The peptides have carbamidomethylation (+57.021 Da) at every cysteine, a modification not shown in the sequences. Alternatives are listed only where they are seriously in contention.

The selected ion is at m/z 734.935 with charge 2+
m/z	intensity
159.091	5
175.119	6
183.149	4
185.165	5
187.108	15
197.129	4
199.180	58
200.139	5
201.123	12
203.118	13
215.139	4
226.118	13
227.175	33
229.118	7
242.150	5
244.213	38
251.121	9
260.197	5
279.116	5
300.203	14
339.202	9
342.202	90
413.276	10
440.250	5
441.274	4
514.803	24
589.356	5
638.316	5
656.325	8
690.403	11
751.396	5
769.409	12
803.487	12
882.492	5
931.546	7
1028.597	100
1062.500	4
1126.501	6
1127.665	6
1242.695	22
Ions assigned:
y2 +IK: 260.20
y5 +SEL: 589.36
y6 +T: 690.40
y7 +L: 803.49
y8 +Q: 931.55
y9 +P: 1028.60
y9++: 514.80
y10 +V: 1127.67
y11 +D: 1242.70
b2 +LI: 227.18
b3 +D: 342.20
b4 +V: 441.27
a2: 199.18
a4: 413.28
int VP: 197.13
int ID-CO: 201.12
int LT: 215.14
int PQ: 226.12
int ID: 229.12
int QL: 242.15
int PQL: 339.20
int PQLT: 440.25
int PQLTSE: 656.33
Potential peptides:
1) LIDVPQLTSELIK (99%)
PTMs: none
Monoisotopic mass: 1467.8548 Da
Explained intensity: 74%
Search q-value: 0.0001
Species: Entamoeba histolytica
Residues the ladder does not order: S9-L11, I12-K13

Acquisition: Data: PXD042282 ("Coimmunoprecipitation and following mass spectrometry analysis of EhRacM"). The material is from Entamoeba histolytica HM-1:IMSS. The peptides result from digestion with trypsin. Which instrument? Orbitrap Fusion Lumos.